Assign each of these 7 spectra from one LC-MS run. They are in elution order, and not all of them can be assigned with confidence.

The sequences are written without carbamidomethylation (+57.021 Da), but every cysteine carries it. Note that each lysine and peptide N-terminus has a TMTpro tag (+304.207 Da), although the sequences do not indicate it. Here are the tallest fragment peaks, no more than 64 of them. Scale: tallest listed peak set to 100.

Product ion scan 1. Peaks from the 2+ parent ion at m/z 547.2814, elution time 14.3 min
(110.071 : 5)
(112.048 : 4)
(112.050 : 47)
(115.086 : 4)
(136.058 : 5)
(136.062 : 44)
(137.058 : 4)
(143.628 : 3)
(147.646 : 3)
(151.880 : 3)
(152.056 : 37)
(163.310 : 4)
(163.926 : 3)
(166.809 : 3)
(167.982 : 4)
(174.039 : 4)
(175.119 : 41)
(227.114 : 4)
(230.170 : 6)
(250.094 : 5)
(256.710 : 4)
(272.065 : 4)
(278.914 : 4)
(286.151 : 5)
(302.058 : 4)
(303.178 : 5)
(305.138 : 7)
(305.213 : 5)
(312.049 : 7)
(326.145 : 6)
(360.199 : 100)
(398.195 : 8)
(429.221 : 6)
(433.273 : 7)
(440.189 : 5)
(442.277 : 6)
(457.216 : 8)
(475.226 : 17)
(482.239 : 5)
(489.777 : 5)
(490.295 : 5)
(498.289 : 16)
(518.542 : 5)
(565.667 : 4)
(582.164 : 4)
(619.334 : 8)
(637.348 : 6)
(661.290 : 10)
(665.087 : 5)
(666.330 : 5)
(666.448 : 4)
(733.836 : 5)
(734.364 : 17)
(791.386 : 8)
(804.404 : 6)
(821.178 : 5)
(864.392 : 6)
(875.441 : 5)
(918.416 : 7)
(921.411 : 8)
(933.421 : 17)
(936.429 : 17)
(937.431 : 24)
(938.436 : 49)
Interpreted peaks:
175.119 → y1 +R
303.178 → y2 +Q
360.199 → y3 +G
475.226 → y4 +D
661.290 → y6 +GE
433.273 → b1 +Q
490.295 → b2 +G
619.334 → b3 +E
734.364 → b4 +D
791.386 → b5 +G
286.151 → y2-NH3
457.216 → y4-H2O
305.213 → cleaved tag
Matches:
1) QGEDGQR [99%]

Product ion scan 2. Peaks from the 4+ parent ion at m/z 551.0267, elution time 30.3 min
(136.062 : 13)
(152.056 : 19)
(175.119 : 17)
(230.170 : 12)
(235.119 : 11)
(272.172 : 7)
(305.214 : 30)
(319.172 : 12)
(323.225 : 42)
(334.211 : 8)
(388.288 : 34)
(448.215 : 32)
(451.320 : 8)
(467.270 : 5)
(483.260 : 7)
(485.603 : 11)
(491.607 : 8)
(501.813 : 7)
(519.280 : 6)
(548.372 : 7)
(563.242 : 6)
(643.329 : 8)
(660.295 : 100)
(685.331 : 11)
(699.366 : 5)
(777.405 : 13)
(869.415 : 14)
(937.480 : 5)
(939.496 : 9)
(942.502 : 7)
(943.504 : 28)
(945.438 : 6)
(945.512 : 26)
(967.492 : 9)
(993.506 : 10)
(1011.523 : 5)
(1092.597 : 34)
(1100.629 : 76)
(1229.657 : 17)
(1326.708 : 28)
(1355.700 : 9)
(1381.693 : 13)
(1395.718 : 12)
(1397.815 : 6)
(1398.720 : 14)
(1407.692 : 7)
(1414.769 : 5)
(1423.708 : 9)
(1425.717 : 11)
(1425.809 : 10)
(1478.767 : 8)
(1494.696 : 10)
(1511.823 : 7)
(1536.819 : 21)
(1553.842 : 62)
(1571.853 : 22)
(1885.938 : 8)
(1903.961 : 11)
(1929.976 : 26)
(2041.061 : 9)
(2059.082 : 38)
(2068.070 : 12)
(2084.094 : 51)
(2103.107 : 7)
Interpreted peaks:
175.119 → y1 +R
319.172 → y3 +GS
448.215 → y4 +E
563.242 → y5 +D
660.295 → y6 +P
1092.597 → y7 +K
1229.657 → y8 +H
1326.708 → y9 +P
1395.718 → y10-H3PO4
777.405 → b5-H3PO4
1011.523 → b7-H3PO4
305.214 → cleaved tag
Matches:
1) NTSTS[Phospho]PHKPDEGSR [60%]
2) NT[Phospho]STSPHKPDEGSR [15%]
3) NTS[Phospho]TSPHKPDEGSR [15%]
4) NTST[Phospho]SPHKPDEGSR [10%]
Localization is not certain.

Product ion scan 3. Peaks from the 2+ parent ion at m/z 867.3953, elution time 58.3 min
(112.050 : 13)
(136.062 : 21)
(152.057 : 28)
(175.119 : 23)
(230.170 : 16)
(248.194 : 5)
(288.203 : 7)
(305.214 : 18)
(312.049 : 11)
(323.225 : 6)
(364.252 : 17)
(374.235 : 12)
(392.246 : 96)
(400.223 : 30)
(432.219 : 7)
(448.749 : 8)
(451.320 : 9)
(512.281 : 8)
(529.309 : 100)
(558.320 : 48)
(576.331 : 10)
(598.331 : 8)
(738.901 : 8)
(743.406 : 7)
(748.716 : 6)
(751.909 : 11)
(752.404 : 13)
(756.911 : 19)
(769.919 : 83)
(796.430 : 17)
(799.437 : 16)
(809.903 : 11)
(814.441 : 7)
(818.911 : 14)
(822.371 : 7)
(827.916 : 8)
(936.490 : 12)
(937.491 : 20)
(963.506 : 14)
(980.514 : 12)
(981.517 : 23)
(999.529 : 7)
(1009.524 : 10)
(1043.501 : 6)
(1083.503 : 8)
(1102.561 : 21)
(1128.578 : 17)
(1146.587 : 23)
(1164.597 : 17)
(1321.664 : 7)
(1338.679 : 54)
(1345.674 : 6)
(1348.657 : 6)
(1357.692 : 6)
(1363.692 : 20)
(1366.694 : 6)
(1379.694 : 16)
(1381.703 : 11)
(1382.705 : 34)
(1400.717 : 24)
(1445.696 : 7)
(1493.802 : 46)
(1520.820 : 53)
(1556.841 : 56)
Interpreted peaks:
175.119 → y1 +R
288.203 → y2 +L
529.309 → y5 +PGS
814.441 → y8 +PTS
392.246 → b1 +S
512.281 → y5-NH3
598.331 → y6-H2O
796.430 → y8-H2O
980.514 → y10-H3PO4
558.320 → b3-H3PO4
822.371 → b5-H3PO4
364.252 → a1
305.214 → cleaved tag
Matches:
1) SPS[Phospho]PS[Phospho]PTSPGSLR [65%]
2) SPS[Phospho]PSPTS[Phospho]PGSLR [20%]
3) S[Phospho]PSPS[Phospho]PTSPGSLR [5%]
Localization is not certain.

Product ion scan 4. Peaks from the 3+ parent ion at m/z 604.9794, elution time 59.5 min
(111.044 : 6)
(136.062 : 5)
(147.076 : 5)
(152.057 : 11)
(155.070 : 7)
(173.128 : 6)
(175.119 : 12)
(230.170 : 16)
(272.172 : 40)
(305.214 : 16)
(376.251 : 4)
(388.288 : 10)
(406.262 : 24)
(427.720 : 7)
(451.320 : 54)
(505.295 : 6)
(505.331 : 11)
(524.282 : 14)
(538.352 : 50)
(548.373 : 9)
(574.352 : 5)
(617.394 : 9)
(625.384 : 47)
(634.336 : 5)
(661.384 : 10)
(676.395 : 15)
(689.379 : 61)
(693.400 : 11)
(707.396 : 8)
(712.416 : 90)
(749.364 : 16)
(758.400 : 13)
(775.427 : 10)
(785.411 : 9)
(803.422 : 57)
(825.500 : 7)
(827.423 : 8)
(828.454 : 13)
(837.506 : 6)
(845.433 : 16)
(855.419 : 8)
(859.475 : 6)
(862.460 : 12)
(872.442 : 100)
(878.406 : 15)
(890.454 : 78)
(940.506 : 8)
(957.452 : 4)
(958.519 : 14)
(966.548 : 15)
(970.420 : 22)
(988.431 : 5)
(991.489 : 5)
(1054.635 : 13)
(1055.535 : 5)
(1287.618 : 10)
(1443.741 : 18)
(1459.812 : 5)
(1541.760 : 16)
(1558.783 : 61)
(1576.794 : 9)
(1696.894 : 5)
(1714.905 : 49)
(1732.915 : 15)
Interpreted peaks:
451.320 → y1 +K
538.352 → y2 +S
625.384 → y3 +S
712.416 → y4 +S
825.500 → y5 +L
406.262 → b1 +T
505.331 → b2 +V
988.431 → b6
574.352 → b3-H3PO4
689.379 → b4-H3PO4
803.422 → b5-H3PO4
890.454 → b6-H3PO4
970.420 → b6-H2O
305.214 → cleaved tag
Matches:
1) TVS[Phospho]DNSLSSSK [99%]

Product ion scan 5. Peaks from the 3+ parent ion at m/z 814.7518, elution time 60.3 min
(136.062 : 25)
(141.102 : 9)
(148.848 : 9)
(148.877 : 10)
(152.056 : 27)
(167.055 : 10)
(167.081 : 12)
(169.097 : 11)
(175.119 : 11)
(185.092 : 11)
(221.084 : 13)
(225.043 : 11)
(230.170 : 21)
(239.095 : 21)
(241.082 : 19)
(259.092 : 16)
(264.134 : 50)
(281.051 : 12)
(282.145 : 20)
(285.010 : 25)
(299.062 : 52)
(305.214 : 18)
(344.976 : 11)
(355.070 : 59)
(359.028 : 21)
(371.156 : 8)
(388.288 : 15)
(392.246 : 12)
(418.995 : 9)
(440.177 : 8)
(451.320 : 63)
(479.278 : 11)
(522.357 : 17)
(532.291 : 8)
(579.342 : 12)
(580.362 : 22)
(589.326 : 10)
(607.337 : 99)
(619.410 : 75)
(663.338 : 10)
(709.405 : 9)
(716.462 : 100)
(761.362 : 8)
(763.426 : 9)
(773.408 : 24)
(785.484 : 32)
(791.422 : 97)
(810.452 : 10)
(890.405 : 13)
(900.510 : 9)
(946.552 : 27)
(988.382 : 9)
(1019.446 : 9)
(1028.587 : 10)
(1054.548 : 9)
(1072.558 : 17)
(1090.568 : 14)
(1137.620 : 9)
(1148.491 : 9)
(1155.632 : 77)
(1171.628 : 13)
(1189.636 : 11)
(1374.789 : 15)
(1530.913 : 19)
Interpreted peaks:
451.320 → y1 +K
522.357 → y2 +A
619.410 → y3 +P
716.462 → y4 +P
392.246 → b1 +S
479.278 → b2 +S
607.337 → b3 +Q
791.422 → b5 +PS
1090.568 → b8 +PTT
1189.636 → b9 +V
785.484 → y5-H3PO4
900.510 → y6-H3PO4
1155.632 → y9-H3PO4
589.326 → b3-H2O
773.408 → b5-H2O
1072.558 → b8-H2O
1171.628 → b9-H2O
579.342 → a3
763.426 → a5
141.102 → internal-PA-CO
167.081 → internal-PS-H2O
169.097 → internal-PA
185.092 → internal-PS
264.134 → internal-PSP-H2O
282.145 → internal-PSP
371.156 → internal-PASD
305.214 → cleaved tag
Matches:
1) SSQPSPTTVPASDS[Phospho]PPAK [98%]

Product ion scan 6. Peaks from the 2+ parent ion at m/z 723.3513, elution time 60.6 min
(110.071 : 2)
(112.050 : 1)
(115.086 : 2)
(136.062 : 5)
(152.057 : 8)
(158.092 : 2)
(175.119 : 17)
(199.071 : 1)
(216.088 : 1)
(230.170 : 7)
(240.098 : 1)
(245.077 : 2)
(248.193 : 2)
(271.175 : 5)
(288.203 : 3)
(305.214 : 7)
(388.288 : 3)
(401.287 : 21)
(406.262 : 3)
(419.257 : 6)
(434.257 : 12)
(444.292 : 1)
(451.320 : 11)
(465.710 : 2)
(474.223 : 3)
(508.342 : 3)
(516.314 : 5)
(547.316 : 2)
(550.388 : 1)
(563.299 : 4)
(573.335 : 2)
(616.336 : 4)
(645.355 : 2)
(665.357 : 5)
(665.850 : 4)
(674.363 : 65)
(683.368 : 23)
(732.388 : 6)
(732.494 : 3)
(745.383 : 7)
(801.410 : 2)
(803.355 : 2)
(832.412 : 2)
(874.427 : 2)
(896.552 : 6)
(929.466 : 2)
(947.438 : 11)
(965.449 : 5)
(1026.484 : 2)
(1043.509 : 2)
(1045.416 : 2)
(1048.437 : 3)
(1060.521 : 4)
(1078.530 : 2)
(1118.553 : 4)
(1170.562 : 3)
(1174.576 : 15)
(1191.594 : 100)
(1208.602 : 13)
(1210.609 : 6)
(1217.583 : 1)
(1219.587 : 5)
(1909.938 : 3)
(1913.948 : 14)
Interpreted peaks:
175.119 → y1 +R
288.203 → y2 +L
401.287 → y3 +I
516.314 → y4 +D
645.355 → y5 +E
732.388 → y6 +S
419.257 → b1 +N
547.316 → b2 +Q
1045.416 → b6
158.092 → y1-NH3
271.175 → y2-NH3
801.410 → y7-H3PO4
929.466 → y8-H3PO4
616.336 → b3-H3PO4
832.412 → b5-H3PO4
947.438 → b6-H3PO4
1060.521 → b7-H3PO4
674.363 → precursor-H3PO4^2
305.214 → cleaved tag
Matches:
1) NQS[Phospho]SEDILR [99%]

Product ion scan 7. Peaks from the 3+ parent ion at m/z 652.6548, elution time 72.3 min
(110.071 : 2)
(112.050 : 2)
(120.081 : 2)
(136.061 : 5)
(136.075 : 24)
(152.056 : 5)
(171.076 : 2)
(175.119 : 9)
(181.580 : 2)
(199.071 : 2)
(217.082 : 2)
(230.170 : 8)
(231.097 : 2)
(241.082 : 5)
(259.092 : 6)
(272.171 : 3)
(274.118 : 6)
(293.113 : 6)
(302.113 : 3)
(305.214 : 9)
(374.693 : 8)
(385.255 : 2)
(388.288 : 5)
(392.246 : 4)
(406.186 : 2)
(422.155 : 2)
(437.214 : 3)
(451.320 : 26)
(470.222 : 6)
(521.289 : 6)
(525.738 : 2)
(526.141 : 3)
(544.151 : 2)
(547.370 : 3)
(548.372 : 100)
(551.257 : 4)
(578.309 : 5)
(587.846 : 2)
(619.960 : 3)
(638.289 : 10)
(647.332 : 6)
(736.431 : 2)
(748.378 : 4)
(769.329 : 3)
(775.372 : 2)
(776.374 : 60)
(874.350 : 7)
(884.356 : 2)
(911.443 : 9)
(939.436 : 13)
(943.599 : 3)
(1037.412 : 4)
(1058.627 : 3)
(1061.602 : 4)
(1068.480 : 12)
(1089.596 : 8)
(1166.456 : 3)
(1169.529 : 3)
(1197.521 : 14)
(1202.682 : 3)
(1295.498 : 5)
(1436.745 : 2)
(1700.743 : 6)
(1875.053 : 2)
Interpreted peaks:
451.320 → y1 +K
548.372 → y2 +P
392.246 → b1 +S
521.289 → b2 +E
578.309 → b3 +G
874.350 → b5 +S[Phospho]E
1037.412 → b6 +Y
1166.456 → b7 +E
1295.498 → b8 +E
647.332 → b4-H3PO4
776.374 → b5-H3PO4
939.436 → b6-H3PO4
1068.480 → b7-H3PO4
1197.521 → b8-H3PO4
231.097 → internal-EE-CO
241.082 → internal-EE-H2O
259.092 → internal-EE
293.113 → internal-EY
422.155 → internal-EYE
136.075 → Imm-Y
305.214 → cleaved tag
Matches:
1) SEGS[Phospho]EYEEIPK [70%]
2) SEGS[Phospho]EYEELPK [30%]
Mass alone cannot separate the I and L versions.

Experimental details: Sample origin: Mus musculus. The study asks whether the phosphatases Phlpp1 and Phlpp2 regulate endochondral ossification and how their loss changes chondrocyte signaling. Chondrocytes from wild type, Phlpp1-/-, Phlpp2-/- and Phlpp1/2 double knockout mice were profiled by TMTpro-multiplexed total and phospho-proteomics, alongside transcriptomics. Sample details: material: chondrocytes; extract: phosphopeptide enriched (Fe-NTA); fraction: 06. Protein cleavage by trypsin. Mass spectrometer used: Orbitrap Fusion Lumos.